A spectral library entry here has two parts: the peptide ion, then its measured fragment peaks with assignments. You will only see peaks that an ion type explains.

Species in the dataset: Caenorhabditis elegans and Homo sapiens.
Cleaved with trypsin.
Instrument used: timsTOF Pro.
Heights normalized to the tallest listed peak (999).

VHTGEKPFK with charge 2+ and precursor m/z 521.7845
237.137 87 b2
294.187 35 y2
373.223 29 y3-H2O
391.236 108 y3
448.740 22 b8 2+
513.284 123 precursor-NH3 2+
519.329 21 y4
648.373 25 y5
652.335 28 b6
705.392 223 y6
788.421 34 y7-H2O
789.429 94 y7-NH3
806.439 775 y7
925.488 353 y8-H2O
943.491 409 y8
1042.564 999 precursor
Probability correct: 0.99